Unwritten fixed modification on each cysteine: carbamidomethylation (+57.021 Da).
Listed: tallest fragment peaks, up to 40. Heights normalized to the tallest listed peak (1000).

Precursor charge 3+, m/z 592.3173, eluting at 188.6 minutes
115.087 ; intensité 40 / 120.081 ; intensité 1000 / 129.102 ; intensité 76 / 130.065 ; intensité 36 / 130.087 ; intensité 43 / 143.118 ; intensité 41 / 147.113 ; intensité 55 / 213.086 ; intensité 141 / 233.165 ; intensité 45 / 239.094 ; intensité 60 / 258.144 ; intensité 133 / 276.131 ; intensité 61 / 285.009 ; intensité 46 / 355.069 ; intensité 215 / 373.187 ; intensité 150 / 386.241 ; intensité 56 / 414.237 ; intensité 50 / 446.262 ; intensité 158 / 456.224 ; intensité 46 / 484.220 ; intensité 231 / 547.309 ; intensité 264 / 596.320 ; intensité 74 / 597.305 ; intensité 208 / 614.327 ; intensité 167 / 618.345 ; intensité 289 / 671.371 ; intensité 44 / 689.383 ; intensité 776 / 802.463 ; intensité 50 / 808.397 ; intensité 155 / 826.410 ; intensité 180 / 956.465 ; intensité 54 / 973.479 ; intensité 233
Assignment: QPFQLPDFIAATGIEK (confidence 0.99)
Molecular formula: C83H127N19O24
Theoretical neutral mass: 1773.9301 Da
Precursor mass error: -0.0 ppm
Matched intensity: 86%
Cleavages seen: 9 of 15
Assigned peaks: 120.081: immonium F | 129.102: y1-18 | 130.087: y1-17 | 147.113: y1 | 213.086: PD internal | 258.144: y2-18 | 373.187: b3 | 446.262: y4 | 484.220: b4-17 | 547.309: y5 | 596.320: b5-18 | 597.305: b5-17 | 614.327: b5 | 618.345: y6 | 671.371: y7-18 | 689.383: y7 | 802.463: y8 | 808.397: b7-18 | 826.410: b7 | 973.479: b8

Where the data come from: The digestion used trypsin. Mass spectrometer used: Q Exactive.